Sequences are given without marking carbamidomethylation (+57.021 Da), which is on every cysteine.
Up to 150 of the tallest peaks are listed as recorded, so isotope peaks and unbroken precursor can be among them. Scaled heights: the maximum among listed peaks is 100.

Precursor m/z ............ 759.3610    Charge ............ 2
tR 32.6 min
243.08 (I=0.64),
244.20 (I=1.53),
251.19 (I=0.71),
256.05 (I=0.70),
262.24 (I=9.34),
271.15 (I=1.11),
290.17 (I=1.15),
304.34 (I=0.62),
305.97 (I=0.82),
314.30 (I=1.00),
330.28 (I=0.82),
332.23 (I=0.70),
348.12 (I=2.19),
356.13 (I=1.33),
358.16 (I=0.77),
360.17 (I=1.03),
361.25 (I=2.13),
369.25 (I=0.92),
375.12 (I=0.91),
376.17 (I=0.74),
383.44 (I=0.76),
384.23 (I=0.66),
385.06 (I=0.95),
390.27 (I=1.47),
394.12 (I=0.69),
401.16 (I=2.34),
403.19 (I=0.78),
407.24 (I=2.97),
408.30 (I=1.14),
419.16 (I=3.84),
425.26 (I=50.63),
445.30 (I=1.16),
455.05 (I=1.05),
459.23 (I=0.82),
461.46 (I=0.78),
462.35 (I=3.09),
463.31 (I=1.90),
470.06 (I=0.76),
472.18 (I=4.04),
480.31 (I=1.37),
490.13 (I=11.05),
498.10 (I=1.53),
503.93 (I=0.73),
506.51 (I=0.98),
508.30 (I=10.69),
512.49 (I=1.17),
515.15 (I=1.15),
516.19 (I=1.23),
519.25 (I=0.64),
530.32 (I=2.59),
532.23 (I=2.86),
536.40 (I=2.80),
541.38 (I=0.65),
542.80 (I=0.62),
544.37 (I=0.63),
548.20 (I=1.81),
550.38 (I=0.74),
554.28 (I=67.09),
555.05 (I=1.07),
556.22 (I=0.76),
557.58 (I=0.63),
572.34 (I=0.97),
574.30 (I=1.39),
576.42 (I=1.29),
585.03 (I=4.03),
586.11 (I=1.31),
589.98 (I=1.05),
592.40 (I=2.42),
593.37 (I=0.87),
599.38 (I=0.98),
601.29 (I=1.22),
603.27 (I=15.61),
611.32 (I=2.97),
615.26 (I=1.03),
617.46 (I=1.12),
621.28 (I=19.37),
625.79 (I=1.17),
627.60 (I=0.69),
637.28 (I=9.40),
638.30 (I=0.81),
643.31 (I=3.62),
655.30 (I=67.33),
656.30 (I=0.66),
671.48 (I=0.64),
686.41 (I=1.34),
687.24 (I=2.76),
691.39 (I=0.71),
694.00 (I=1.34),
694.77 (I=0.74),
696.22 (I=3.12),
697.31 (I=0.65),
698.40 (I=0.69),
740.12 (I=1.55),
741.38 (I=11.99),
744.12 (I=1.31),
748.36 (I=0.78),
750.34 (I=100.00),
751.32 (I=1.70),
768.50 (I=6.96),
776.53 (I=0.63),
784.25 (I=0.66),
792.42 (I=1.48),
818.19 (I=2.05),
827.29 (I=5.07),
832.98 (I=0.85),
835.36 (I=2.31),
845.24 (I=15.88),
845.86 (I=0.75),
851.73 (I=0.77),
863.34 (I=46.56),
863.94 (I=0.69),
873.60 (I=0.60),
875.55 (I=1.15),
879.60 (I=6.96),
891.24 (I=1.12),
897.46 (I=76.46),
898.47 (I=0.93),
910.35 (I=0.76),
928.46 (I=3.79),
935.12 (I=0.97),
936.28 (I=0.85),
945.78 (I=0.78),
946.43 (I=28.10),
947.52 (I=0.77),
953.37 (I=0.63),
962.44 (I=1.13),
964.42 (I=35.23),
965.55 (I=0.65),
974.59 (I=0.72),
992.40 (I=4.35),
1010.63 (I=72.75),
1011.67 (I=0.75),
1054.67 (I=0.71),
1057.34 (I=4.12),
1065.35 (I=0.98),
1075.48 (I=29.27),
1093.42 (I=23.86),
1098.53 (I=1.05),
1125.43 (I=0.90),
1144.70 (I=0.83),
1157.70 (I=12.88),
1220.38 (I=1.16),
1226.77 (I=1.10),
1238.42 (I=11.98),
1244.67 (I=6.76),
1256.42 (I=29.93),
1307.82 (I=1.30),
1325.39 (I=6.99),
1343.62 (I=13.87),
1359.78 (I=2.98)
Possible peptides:
* ASDSFLELTEYSR (near certain)
Mods: none
Calculated mass: 1516.7046 Da
Matched intensity: 73%
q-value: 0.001
Peptide ends: one end was not made by the enzyme
Order taken from the database: A1-S2
Annotation: 262.24 = y2+ +SR, 425.26 = y3+ +Y, 554.28 = y4+ +E, 655.30 = y5+ +T, 768.50 = y6+ +L, 897.46 = y7+ +E, 1010.63 = y8+ +L, 1157.70 = y9+ +F, 1244.67 = y10+ +S, 1359.78 = y11+ +D, 361.25 = b4+, 508.30 = b5+ +F, 621.28 = b6+ +L, 863.34 = b8+ +EL, 964.42 = b9+ +T, 1093.42 = b10+ +E, 1256.42 = b11+ +Y, 1343.62 = b12+ +S, 407.24 = y3-H2O+, 536.40 = y4-H2O+, 637.28 = y5-H2O+, 879.60 = y7-H2O+, 992.40 = y8-H2O+, 490.13 = b5-H2O+, 603.27 = b6-H2O+, 845.24 = b8-H2O+, 946.43 = b9-H2O+, 1075.48 = b10-H2O+, 1238.42 = b11-H2O+, 835.36 = a8+, 408.30 = y3-H2O+ isotope, 638.30 = y5-H2O+ isotope, 656.30 = y5+ isotope, 898.47 = y7+ isotope, 947.52 = b9-H2O+ isotope, 965.55 = b9+ isotope, 1011.67 = y8+ isotope

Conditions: organism=Arabidopsis thaliana. Proteolysis: trypsin. Data were collected with CID fragmentation on LTQ Orbitrap. The fragment scans are low resolution (about ±0.5 m/z).